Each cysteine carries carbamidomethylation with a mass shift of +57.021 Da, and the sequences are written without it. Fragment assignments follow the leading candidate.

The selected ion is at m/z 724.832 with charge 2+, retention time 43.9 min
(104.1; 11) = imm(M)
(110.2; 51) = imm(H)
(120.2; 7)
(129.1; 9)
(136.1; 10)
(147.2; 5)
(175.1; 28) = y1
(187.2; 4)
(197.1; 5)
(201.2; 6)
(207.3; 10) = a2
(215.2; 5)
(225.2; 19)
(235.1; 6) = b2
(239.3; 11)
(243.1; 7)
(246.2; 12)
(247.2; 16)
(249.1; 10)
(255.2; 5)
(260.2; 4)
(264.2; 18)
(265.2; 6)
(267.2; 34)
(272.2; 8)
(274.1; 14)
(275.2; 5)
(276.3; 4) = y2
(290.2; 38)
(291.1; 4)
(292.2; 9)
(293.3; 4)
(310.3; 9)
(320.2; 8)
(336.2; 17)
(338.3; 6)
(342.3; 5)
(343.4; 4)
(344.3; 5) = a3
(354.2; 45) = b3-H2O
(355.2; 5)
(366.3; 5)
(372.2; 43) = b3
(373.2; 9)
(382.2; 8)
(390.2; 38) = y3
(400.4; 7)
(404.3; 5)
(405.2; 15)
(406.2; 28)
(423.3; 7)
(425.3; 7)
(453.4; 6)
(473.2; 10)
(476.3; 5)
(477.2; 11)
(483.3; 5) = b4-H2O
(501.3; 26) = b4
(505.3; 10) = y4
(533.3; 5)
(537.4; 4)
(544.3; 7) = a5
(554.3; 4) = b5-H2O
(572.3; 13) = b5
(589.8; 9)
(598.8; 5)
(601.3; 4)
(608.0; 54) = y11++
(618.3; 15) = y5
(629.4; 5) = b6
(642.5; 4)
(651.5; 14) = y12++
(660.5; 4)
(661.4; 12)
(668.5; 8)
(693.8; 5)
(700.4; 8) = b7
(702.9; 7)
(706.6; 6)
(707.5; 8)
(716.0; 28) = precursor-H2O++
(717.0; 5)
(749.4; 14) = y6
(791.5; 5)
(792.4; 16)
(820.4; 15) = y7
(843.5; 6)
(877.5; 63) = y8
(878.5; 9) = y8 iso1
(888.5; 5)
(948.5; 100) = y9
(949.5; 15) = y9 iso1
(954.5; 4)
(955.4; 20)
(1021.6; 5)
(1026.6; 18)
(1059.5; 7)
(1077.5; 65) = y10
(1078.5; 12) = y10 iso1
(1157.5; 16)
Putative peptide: FSHEAGAMLDNTR (prob. 0.99)
Monoisotopic mass: 1447.6514 Da | Intensity explained: 53% | Cleavages seen: 12 of 12 | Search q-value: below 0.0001 | Order not fixed by the main ion series: none

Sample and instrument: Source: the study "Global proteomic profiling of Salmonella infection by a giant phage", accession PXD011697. Conditions of this sample: organism: Salmonella enterica serovar Typhimurium; material: cells; medium: M9CA medium with glucose. Digestion was done with trypsin. Instrument of acquisition: Orbitrap Fusion Lumos. Fragment m/z values are accurate only to about 0.5.